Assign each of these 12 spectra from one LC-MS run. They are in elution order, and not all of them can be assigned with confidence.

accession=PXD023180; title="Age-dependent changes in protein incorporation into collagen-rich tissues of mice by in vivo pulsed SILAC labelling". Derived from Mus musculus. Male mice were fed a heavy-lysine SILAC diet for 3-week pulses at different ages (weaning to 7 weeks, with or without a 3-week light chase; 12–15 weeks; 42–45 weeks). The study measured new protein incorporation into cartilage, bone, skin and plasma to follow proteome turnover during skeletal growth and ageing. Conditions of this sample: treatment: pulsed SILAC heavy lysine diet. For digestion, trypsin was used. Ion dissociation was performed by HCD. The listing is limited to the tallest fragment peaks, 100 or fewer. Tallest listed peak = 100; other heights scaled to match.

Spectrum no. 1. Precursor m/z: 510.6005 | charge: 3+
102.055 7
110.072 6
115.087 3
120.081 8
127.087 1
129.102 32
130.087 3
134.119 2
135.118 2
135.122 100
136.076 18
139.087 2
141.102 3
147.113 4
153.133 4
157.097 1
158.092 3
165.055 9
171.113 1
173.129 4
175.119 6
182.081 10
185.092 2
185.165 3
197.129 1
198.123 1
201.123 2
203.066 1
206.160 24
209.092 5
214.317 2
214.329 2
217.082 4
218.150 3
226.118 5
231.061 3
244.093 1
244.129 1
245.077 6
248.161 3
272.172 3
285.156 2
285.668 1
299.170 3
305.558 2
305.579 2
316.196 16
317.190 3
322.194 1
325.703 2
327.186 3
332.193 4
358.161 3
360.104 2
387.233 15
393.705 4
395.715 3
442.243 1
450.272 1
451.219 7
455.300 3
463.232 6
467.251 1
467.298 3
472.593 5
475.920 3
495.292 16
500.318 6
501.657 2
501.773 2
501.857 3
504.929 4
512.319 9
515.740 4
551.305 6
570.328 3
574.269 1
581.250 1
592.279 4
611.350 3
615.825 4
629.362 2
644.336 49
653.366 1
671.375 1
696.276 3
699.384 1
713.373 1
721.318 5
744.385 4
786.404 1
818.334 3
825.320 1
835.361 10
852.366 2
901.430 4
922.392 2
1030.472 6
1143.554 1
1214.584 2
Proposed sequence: SESTFK(+6)NTEISFK(+6) (prob. 30%)
Fragment assignments:
m/z 102.055: E immonium
m/z 120.081: F immonium
m/z 135.122: y1-H2O
m/z 153.133: y1
m/z 217.082: b2
m/z 387.233: y3
m/z 451.219: b8²⁺
m/z 500.318: y4
m/z 504.929: prec-NH3³⁺
m/z 515.740: b9²⁺
m/z 611.350: y5-H2O
m/z 629.362: y5
m/z 713.373: y6-NH3
m/z 901.430: b8
m/z 1030.472: b9
m/z 1143.554: b10

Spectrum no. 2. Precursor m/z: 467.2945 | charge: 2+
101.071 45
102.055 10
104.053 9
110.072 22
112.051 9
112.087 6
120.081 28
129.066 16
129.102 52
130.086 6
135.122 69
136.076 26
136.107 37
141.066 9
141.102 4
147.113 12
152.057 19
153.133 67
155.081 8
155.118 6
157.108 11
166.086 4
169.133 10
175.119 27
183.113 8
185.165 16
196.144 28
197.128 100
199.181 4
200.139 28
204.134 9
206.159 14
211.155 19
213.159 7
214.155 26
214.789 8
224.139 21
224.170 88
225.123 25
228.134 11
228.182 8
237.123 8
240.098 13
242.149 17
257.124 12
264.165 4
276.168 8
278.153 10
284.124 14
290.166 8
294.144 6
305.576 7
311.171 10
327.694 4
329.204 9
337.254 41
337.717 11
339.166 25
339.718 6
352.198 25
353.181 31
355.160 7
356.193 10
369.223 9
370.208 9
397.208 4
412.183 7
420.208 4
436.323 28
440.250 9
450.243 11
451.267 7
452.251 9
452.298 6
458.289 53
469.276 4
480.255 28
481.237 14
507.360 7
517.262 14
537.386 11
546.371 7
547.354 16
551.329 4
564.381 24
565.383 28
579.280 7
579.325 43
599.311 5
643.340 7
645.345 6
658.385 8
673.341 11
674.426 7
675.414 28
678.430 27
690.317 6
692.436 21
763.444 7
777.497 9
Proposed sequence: QLQQVIAK(+6) (prob. 99%)
Fragment assignments:
m/z 101.071: a1
m/z 135.122: y1-H2O
m/z 136.107: y1-NH3
m/z 153.133: y1
m/z 185.165: internal-VI-CO
m/z 200.139: internal-QV-CO
m/z 206.159: y2-H2O
m/z 213.159: internal-VI
m/z 214.155: a2
m/z 224.139: b2-H2O
m/z 224.170: y2
m/z 225.123: b2-NH3
m/z 228.134: internal-QV
m/z 242.149: b2
m/z 257.124: internal-QQ
m/z 337.254: y3
m/z 352.198: b3-H2O
m/z 353.181: b3-NH3
m/z 356.193: internal-QQV
m/z 370.208: b3
m/z 436.323: y4
m/z 458.289: prec-H2O²⁺
m/z 469.276: internal-LQQV
m/z 480.255: b4-H2O
m/z 481.237: b4-NH3
m/z 547.354: y5-NH3
m/z 564.381: y5
m/z 579.325: b5-H2O
m/z 675.414: y6-NH3
m/z 692.436: y6
m/z 763.444: b7-H2O

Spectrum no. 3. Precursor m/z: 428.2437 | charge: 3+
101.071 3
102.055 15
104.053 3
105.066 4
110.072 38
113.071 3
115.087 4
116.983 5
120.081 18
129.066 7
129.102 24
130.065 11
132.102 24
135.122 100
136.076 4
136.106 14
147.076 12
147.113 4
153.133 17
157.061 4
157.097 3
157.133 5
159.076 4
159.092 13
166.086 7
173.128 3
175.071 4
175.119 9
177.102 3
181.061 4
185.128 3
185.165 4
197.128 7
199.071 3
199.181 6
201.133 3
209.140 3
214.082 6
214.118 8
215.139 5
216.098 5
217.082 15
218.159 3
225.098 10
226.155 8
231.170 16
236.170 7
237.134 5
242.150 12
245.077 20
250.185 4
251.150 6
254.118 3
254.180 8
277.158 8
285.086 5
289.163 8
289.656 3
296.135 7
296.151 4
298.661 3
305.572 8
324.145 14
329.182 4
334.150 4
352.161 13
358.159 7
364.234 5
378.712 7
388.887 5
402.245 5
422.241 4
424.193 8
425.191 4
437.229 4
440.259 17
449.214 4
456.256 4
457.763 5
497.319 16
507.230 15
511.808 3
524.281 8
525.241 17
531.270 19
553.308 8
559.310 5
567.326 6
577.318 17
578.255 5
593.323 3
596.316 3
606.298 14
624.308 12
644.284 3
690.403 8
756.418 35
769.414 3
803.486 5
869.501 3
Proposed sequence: TK(+6)DELLHWTK(+6) (prob. 99%)
Fragment assignments:
m/z 102.055: E immonium
m/z 110.072: H immonium
m/z 135.122: y1-H2O
m/z 136.106: y1-NH3
m/z 153.133: y1
m/z 159.092: W immonium
m/z 218.159: b2-H2O
m/z 236.170: b2
m/z 254.180: y2
m/z 289.163: y4²⁺
m/z 358.159: internal-DEL
m/z 364.234: internal-LLH
m/z 402.245: y6²⁺
m/z 422.241: b7²⁺
m/z 425.191: internal-HWT
m/z 437.229: internal-LHW
m/z 440.259: y3
m/z 457.763: y7-H2O²⁺
m/z 524.281: y8²⁺
m/z 559.310: y4-H2O
m/z 577.318: y4
m/z 593.323: b5
m/z 690.403: y5
m/z 803.486: y6

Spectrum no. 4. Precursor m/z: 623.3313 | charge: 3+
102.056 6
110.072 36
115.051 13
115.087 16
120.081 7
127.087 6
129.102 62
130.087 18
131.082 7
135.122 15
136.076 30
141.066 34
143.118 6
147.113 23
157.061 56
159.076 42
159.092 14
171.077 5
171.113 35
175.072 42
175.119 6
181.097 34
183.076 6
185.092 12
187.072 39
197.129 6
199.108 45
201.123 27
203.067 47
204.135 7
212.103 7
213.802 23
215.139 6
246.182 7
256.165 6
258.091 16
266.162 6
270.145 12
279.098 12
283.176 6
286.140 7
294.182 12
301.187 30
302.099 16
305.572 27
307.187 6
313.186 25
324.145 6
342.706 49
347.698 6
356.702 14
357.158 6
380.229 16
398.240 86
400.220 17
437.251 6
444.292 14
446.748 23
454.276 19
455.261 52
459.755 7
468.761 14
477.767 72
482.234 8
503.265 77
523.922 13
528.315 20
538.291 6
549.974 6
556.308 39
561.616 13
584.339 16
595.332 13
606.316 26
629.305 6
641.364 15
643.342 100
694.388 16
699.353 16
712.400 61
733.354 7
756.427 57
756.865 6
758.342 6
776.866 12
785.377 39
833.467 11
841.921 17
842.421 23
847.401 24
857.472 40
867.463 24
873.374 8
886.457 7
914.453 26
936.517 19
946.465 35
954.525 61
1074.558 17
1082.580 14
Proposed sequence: SDPSKTGIGAPTISTGPPGK (prob. 99%)
Fragment assignments:
m/z 129.102: y1-H2O
m/z 130.087: y1-NH3
m/z 147.113: y1
m/z 175.072: a2
m/z 203.067: b2
m/z 204.135: y2
m/z 270.145: y6-NH3²⁺
m/z 283.176: y3-H2O
m/z 301.187: y3
m/z 313.186: internal-PSK
m/z 380.229: y4-H2O
m/z 398.240: y4
m/z 455.261: y5
m/z 468.761: y10-H2O²⁺
m/z 477.767: y10²⁺
m/z 556.308: y6
m/z 584.339: internal-PSKTGI
m/z 643.342: y7
m/z 756.427: y8
m/z 833.467: y18²⁺
m/z 857.472: y9
m/z 914.453: b10
m/z 936.517: y10-H2O
m/z 954.525: y10
m/z 1082.580: y12

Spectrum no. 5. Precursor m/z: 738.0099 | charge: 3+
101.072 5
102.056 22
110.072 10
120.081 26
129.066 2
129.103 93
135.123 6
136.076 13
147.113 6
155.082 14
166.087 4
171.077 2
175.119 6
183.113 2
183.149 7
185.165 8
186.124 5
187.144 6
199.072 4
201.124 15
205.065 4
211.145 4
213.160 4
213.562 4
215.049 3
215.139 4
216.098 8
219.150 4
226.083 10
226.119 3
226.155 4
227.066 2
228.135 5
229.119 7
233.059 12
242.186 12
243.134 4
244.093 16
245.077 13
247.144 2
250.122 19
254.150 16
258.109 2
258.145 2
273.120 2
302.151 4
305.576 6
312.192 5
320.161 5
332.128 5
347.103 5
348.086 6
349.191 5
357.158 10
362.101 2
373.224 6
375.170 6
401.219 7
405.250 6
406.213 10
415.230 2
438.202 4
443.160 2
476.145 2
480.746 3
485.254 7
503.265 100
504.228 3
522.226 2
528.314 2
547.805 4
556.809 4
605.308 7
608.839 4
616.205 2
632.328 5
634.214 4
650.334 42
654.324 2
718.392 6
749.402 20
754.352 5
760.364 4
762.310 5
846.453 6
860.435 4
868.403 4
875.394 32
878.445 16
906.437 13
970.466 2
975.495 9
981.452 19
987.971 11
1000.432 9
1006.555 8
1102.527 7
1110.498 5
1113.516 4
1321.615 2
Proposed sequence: IKGTQCEDINECEVFPGVCK (prob. 99%)
Fragment assignments:
m/z 101.072: Q immonium
m/z 102.056: E immonium
m/z 120.081: F immonium
m/z 129.103: y1-H2O
m/z 147.113: y1
m/z 242.186: b2
m/z 250.122: y2
m/z 254.150: internal-PGV
m/z 302.151: internal-FPG
m/z 332.128: internal-CEV
m/z 347.103: internal-NEC
m/z 348.086: internal-CED
m/z 349.191: y3
m/z 357.158: internal-PGVC
m/z 362.101: internal-ECE
m/z 401.219: internal-VFPG
m/z 406.213: y4
m/z 415.230: internal-KGTQ
m/z 438.202: b8²⁺
m/z 476.145: internal-QCED
m/z 503.265: y5
m/z 528.314: b5
m/z 650.334: y6
m/z 749.402: y7
m/z 760.364: b7
m/z 860.435: y8-H2O
m/z 875.394: b8
m/z 878.445: y8
m/z 970.466: b9-H2O
m/z 981.452: y9
m/z 1102.527: b10
m/z 1110.498: y10

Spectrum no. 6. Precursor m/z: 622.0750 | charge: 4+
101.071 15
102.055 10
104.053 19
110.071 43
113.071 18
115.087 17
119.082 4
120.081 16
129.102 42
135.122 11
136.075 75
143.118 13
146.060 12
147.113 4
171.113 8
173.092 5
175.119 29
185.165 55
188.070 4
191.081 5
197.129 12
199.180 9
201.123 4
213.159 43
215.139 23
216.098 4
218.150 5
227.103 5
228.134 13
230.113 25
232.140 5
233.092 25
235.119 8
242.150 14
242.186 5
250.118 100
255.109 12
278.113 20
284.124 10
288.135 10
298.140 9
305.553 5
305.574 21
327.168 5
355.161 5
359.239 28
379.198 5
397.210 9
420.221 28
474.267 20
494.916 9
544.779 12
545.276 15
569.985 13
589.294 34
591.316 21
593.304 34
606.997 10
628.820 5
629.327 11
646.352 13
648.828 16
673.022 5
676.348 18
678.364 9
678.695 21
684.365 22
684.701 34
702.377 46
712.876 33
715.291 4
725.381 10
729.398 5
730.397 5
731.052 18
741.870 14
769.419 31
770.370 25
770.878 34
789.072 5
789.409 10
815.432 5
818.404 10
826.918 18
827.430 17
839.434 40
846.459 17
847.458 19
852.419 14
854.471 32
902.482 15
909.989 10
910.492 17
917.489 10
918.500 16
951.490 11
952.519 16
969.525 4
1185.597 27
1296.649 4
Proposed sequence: NYRN(deam)TQGILKDTQLHLDDALR (prob. 60%); or N(deam)YRNTQGILKDTQLHLDDALR (prob. 20%); or NYRNTQ(deam)GILKDTQLHLDDALR (prob. 5%); or NYRNTQGILKDTQLHLDDALR picked at isotope +1 (prob. 5%)
Either deamidation, or the instrument picked a heavier isotope.
Fragment assignments (first sequence):
m/z 101.071: Q immonium
m/z 110.071: H immonium
m/z 136.075: Y immonium
m/z 143.118: internal-GI-CO
m/z 171.113: internal-GI
m/z 175.119: y1
m/z 230.113: internal-TQ
m/z 242.150: internal-QL
m/z 242.186: internal-LK
m/z 250.118: a2
m/z 278.113: b2
m/z 359.239: y3
m/z 420.221: y7²⁺
m/z 474.267: y4
m/z 569.985: y15³⁺
m/z 589.294: y5
m/z 591.316: y10²⁺
m/z 646.352: y17³⁺
m/z 648.828: y11²⁺
m/z 684.365: y6-H2O
m/z 684.701: y18³⁺
m/z 702.377: y6
m/z 712.876: y12²⁺
m/z 769.419: y13²⁺
m/z 839.434: y7
m/z 854.471: y15²⁺
m/z 909.989: y16-NH3²⁺
m/z 910.492: y16-NH3²⁺+i
m/z 918.500: y16²⁺
m/z 952.519: y8
m/z 1296.649: y11

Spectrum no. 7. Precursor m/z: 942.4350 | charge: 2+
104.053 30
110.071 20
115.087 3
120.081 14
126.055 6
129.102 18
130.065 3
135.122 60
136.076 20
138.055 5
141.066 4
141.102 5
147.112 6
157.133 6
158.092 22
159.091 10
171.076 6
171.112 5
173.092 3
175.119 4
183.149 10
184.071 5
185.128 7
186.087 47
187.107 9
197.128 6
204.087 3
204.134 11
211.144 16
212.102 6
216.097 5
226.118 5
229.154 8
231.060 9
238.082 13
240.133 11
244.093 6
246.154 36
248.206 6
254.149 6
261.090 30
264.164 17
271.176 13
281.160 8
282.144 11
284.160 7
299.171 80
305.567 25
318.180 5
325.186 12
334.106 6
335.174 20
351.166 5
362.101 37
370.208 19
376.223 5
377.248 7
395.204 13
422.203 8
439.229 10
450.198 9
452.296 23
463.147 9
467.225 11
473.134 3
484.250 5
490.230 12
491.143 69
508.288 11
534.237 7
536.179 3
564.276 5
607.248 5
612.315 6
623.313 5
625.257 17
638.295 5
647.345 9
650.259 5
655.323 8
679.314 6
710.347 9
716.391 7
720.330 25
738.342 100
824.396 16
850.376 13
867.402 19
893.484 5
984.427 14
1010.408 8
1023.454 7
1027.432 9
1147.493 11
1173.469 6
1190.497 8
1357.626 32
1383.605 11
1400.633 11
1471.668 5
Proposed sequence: NALANPLYC(cam)PDYR(cit)MGK (prob. 90%)
Fragment assignments:
m/z 104.053: M immonium
m/z 129.102: y1-H2O
m/z 136.076: Y immonium
m/z 147.112: y1
m/z 158.092: a2
m/z 186.087: b2
m/z 187.107: y2-NH3
m/z 204.134: y2
m/z 271.176: a3
m/z 281.160: b3-H2O
m/z 282.144: b3-NH3
m/z 299.171: b3
m/z 325.186: internal-NPL
m/z 335.174: y3
m/z 370.208: b4
m/z 467.225: b5-NH3
m/z 484.250: b5
m/z 534.237: internal-PLYC(cam)
m/z 536.179: internal-YC(cam)PD
m/z 564.276: b6-NH3
m/z 638.295: y5-NH3
m/z 655.323: y5
m/z 850.376: y7-NH3
m/z 867.402: y7
m/z 1010.408: y8-NH3
m/z 1027.432: y8
m/z 1173.469: y9-NH3
m/z 1190.497: y9
m/z 1383.605: y11-NH3
m/z 1400.633: y11

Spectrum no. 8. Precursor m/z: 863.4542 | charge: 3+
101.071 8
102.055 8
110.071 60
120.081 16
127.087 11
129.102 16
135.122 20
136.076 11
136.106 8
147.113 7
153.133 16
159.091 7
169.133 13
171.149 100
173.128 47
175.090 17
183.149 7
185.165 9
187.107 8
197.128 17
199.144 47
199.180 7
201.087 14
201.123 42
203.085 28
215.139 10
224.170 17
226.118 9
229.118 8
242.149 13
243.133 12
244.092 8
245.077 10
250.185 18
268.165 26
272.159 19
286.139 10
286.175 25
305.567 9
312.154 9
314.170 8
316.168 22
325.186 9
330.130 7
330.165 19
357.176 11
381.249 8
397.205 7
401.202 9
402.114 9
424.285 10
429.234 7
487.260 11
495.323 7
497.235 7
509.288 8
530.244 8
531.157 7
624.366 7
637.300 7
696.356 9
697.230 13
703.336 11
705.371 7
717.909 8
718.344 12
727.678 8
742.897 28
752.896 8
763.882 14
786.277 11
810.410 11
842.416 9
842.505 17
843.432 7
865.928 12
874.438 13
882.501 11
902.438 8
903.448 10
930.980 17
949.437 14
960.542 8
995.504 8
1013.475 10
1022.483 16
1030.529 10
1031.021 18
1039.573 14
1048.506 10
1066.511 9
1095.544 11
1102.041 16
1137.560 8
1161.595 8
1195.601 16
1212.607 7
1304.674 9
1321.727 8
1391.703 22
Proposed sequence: VVSLEAELQDISSQESK(+6)DEASLAK(+6) (prob. 99%)
Fragment assignments:
m/z 101.071: Q immonium
m/z 102.055: E immonium
m/z 135.122: y1-H2O
m/z 136.106: y1-NH3
m/z 153.133: y1
m/z 169.133: y3²⁺
m/z 171.149: a2
m/z 199.144: b2
m/z 224.170: y2
m/z 268.165: b3-H2O
m/z 272.159: internal-ASL
m/z 286.175: b3
m/z 312.154: internal-SLE-H2O
m/z 314.170: internal-LEA
m/z 330.130: internal-EAE
m/z 330.165: internal-SLE
m/z 357.176: internal-LQD
m/z 381.249: b4-H2O
m/z 401.202: internal-SLEA
m/z 424.285: y4
m/z 429.234: internal-VSLE
m/z 495.323: y5
m/z 624.366: y6
m/z 696.356: y13²⁺
m/z 752.896: y14²⁺
m/z 810.410: y15²⁺
m/z 865.928: y16-NH3²⁺
m/z 874.438: y16²⁺
m/z 930.980: y17²⁺
m/z 960.542: y9
m/z 995.504: y18²⁺
m/z 1031.021: y19²⁺
m/z 1095.544: y20²⁺
m/z 1195.601: y22²⁺
m/z 1304.674: y12
m/z 1391.703: y13

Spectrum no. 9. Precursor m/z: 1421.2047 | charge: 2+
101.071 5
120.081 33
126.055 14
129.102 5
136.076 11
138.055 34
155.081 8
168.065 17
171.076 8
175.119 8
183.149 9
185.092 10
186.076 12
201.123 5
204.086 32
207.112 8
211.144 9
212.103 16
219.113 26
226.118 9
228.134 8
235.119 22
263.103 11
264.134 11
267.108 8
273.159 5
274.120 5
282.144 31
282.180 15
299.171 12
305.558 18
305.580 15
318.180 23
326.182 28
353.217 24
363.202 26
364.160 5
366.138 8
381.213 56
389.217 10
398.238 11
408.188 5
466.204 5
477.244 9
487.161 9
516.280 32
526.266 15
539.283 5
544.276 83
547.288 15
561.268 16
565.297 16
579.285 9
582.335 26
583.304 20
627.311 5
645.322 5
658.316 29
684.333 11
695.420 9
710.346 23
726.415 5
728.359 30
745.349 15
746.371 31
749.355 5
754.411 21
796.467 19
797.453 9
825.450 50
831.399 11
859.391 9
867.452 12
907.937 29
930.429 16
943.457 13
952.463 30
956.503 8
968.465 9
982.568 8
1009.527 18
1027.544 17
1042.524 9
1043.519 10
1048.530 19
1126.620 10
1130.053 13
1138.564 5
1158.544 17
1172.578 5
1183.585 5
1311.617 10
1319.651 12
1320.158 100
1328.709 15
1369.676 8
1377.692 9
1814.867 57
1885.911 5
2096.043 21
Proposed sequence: TTPPSVYPLAPGC(cam)GDTTGSSVTLGC(cam)LVK(+6) (prob. 90%)
Fragment assignments:
m/z 136.076: Y immonium
m/z 185.092: b2-H2O
m/z 226.118: internal-APG
m/z 282.144: b3-H2O
m/z 282.180: internal-PLA
m/z 381.213: internal-PPSV
m/z 487.161: internal-PGC(cam)GD
m/z 544.276: internal-PPSVY
m/z 565.297: b6-H2O
m/z 582.335: y5
m/z 583.304: b6
m/z 695.420: y6
m/z 728.359: b7-H2O
m/z 746.371: b7
m/z 796.467: y7
m/z 907.937: y18²⁺
m/z 943.457: y19²⁺
m/z 956.503: b9
m/z 982.568: y9
m/z 1009.527: b10-H2O
m/z 1027.544: b10
m/z 1048.530: y21²⁺
m/z 1126.620: y11
m/z 1130.053: y22²⁺
m/z 1320.158: y26²⁺
m/z 1328.709: y13
m/z 1814.867: y18
m/z 1885.911: y19
m/z 2096.043: y21

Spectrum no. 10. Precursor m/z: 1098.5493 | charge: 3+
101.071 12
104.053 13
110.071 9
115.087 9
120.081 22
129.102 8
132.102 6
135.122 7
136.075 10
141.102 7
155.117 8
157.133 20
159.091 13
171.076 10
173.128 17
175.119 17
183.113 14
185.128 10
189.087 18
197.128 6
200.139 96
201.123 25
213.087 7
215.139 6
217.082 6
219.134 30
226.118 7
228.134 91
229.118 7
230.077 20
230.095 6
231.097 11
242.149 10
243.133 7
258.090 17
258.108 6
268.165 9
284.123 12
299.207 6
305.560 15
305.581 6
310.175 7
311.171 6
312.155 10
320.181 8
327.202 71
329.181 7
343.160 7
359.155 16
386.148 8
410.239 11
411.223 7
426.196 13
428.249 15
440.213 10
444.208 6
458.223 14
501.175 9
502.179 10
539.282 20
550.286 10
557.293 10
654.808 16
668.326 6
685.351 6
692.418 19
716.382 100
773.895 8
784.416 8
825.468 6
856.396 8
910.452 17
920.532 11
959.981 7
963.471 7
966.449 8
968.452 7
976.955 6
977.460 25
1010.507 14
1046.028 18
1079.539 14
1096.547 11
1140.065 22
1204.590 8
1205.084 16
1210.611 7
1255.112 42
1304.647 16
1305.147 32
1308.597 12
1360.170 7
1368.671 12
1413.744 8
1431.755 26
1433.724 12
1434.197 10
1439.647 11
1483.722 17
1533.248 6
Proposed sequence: NLVTEQVTESTATVSWDPVEADIDRYVVR picked at isotope +1 (prob. 99%)
Fragment assignments:
m/z 101.071: Q immonium
m/z 136.075: Y immonium
m/z 159.091: W immonium
m/z 171.076: internal-ST-H2O
m/z 173.128: internal-VT-CO
m/z 175.119: y1
m/z 183.113: internal-VT-H2O
m/z 189.087: internal-ST
m/z 197.128: internal-PV
m/z 200.139: a2
m/z 201.123: internal-VT
m/z 213.087: internal-DP
m/z 217.082: internal-ES
m/z 228.134: b2
m/z 229.118: internal-VE
m/z 231.097: internal-TE
m/z 258.108: internal-EQ
m/z 299.207: a3
m/z 310.175: b3-NH3
m/z 311.171: internal-QVT-H2O
m/z 312.155: internal-DPV
m/z 327.202: b3
m/z 329.181: internal-QVT
m/z 359.155: internal-TEQ
m/z 410.239: b4-H2O
m/z 411.223: b4-NH3
m/z 428.249: b4
m/z 458.223: internal-VTEQ
m/z 539.282: b5-H2O
m/z 557.293: b5
m/z 668.326: b6-NH3
m/z 685.351: b6
m/z 692.418: y5
m/z 716.382: y12²⁺
m/z 773.895: y13²⁺
m/z 784.416: b7
m/z 910.452: y15²⁺
m/z 920.532: y7
m/z 959.981: y16²⁺
m/z 1010.507: y17²⁺
m/z 1046.028: y18²⁺
m/z 1096.547: y19²⁺
m/z 1140.065: y20²⁺
m/z 1204.590: y21²⁺
m/z 1205.084: y21²⁺+i
m/z 1255.112: y22²⁺
m/z 1304.647: y23²⁺
m/z 1305.147: y23²⁺+i
m/z 1360.170: y24-NH3²⁺
m/z 1368.671: y24²⁺
m/z 1413.744: y12-H2O
m/z 1431.755: y12
m/z 1483.722: y26²⁺
m/z 1533.248: y27²⁺

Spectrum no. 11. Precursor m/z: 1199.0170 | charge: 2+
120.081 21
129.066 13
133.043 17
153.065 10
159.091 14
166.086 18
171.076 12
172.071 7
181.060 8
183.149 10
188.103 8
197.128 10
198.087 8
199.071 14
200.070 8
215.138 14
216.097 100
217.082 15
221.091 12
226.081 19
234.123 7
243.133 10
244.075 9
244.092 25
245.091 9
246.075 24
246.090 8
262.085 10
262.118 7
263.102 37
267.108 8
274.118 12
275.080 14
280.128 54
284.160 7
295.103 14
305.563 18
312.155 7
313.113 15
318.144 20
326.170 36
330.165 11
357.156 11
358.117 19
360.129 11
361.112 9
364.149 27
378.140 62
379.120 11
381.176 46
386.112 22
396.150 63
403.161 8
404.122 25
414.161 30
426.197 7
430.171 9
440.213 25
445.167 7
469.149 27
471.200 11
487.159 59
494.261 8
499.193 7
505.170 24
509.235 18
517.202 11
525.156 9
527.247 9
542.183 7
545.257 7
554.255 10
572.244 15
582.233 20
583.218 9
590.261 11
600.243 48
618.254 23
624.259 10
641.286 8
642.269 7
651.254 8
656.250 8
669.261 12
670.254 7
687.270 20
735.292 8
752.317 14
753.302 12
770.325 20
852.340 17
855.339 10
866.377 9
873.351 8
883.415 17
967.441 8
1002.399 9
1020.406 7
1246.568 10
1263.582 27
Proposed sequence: ENC(cam)TISWENPLDNGGSEITNF (prob. 99%)
Fragment assignments:
m/z 120.081: F immonium
m/z 133.043: C(cam) immonium
m/z 159.091: W immonium
m/z 166.086: y1
m/z 216.097: a2
m/z 226.081: b2-H2O
m/z 244.092: b2
m/z 262.118: y2-H2O
m/z 263.102: y2-NH3
m/z 280.128: y2
m/z 312.155: internal-SEI-H2O
m/z 326.170: internal-PLD
m/z 330.165: internal-SEI
m/z 364.149: y3-NH3
m/z 381.176: y3
m/z 386.112: b3-H2O
m/z 403.161: internal-SWE
m/z 404.122: b3
m/z 430.171: internal-WEN
m/z 440.213: internal-NPLD
m/z 487.159: b4-H2O
m/z 494.261: y4
m/z 505.170: b4
m/z 517.202: internal-SWEN
m/z 554.255: internal-PLDNGG
m/z 590.261: a5
m/z 600.243: b5-H2O
m/z 618.254: b5
m/z 687.270: b6-H2O
m/z 873.351: b7-H2O
m/z 1002.399: b8-H2O
m/z 1020.406: b8
m/z 1263.582: y12

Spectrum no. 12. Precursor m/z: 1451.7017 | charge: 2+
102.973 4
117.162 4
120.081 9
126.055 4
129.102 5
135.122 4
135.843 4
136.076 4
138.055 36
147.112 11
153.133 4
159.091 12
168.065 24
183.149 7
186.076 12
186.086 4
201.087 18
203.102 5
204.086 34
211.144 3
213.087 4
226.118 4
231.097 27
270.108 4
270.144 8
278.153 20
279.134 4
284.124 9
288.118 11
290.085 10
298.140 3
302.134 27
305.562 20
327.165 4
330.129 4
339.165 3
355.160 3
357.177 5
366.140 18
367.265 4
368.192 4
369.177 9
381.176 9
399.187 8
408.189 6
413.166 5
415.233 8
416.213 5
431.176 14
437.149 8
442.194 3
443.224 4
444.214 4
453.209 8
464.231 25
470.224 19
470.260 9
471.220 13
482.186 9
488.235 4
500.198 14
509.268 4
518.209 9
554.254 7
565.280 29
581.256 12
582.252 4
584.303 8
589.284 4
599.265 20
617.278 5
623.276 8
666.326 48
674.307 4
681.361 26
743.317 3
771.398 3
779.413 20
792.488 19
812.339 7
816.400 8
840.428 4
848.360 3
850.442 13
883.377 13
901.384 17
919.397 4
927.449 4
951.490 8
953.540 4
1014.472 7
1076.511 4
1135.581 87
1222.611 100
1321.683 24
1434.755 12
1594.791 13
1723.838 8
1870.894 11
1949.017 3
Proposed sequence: TEAESVGSSAIFEC(cam)LVSPSTAITTWMK (prob. 99%)
Fragment assignments:
m/z 120.081: F immonium
m/z 129.102: y1-H2O
m/z 147.112: y1
m/z 159.091: W immonium
m/z 201.087: internal-EA
m/z 203.102: a2
m/z 213.087: b2-H2O
m/z 231.097: b2
m/z 270.108: internal-AES-H2O
m/z 278.153: y2
m/z 284.124: b3-H2O
m/z 288.118: internal-AES
m/z 302.134: b3
m/z 330.129: internal-EAE
m/z 357.177: internal-PSTA
m/z 413.166: b4-H2O
m/z 431.176: b4
m/z 437.149: internal-FEC(cam)
m/z 464.231: y3
m/z 470.260: internal-PSTAI
m/z 500.198: b5-H2O
m/z 518.209: b5
m/z 565.280: y4
m/z 589.284: a6
m/z 599.265: b6-H2O
m/z 617.278: b6
m/z 666.326: y5
m/z 743.317: b8-H2O
m/z 779.413: y6
m/z 848.360: b9
m/z 850.442: y7
m/z 901.384: b10-H2O
m/z 919.397: b10
m/z 927.449: y16-NH3²⁺
m/z 951.490: y8
m/z 1014.472: b11-H2O
m/z 1135.581: y10
m/z 1222.611: y11
m/z 1321.683: y12
m/z 1434.755: y13
m/z 1594.791: y14
m/z 1723.838: y15
m/z 1870.894: y16